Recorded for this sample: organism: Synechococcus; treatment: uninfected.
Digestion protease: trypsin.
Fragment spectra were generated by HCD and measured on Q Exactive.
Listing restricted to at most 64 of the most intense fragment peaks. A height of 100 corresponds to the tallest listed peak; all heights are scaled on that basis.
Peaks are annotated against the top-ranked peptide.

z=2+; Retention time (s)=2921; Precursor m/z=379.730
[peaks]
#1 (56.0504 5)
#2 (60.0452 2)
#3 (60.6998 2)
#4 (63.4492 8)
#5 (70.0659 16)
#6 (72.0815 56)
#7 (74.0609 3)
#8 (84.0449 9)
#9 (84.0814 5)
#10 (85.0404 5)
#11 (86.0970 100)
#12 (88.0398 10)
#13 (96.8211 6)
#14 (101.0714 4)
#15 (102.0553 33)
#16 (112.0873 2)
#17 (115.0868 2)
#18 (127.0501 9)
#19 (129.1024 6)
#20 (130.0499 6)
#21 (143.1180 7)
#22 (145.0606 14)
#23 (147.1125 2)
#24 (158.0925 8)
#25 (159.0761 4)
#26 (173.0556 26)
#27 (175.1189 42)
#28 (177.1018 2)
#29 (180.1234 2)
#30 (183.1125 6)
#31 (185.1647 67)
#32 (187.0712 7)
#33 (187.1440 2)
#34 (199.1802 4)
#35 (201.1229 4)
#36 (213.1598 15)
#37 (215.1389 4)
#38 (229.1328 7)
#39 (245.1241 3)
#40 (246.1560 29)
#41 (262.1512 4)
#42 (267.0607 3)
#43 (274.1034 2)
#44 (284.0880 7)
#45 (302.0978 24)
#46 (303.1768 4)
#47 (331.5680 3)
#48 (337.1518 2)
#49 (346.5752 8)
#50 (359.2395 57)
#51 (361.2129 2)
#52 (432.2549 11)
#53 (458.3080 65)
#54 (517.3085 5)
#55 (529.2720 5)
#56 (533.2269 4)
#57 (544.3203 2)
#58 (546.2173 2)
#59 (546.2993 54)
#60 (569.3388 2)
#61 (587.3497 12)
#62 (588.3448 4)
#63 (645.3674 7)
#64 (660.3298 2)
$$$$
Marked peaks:
60.0452,Imm-S
72.0815,Imm-V
86.0970,Imm-L/I
112.0873,Imm-R-NH3
158.0925,y1-NH3
175.1189,y1
185.1647,a2
213.1598,b2
245.1241,y2-NH3
262.1512,y2
432.2549,y4
529.2720,y5-NH3
546.2993,y5
645.3674,y6
ID: LVNAVSR (very high, 99%)
Molecular formula: C32H59N11O10
Calculated mass: 757.4446 Da
Backbone bonds with an ion: 5 of 6
Observed mass: 757.445 Da
Likely co-fragmented peptide: DGEVIAR, charge 2, m/z 380.20; its peaks: b2 173.0556, y2 246.1560, b3 302.0978, y3 359.2395, y4 458.3080, y5 587.3497